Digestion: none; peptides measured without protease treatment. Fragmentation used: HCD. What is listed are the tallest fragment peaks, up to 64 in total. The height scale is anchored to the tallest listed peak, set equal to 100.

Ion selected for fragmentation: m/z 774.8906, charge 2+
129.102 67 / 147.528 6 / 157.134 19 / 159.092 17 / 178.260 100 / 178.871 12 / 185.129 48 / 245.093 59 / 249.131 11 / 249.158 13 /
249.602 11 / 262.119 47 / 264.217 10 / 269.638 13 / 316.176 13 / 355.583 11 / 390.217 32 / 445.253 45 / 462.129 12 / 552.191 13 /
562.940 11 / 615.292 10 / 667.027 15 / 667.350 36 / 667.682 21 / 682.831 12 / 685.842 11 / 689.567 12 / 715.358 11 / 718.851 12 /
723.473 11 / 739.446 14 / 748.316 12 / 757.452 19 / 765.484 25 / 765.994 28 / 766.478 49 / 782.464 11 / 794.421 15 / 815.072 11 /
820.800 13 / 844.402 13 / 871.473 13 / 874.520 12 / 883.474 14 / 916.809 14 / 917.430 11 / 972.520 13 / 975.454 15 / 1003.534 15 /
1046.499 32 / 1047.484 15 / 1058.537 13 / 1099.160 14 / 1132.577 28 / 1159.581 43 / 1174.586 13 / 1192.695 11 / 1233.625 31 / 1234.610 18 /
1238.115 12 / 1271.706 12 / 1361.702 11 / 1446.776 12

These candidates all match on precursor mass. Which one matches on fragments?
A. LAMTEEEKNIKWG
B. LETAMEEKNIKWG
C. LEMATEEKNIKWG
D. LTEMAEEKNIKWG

A = LAMTEEEKNIKWG.

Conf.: very high
Fragment matches:
| m/z | ion |
|---|---|
| 157.134 | a2 |
| 159.092 | imm W |
| 185.129 | b2 |
| 262.119 | y2 |
| 316.176 | b3 |
| 390.217 | y3 |
| 682.831 | y11++ |
| 1003.534 | y8 |
| 1046.499 | b9 |
| 1132.577 | y9 |
| 1159.581 | b10 |
| 1233.625 | y10 |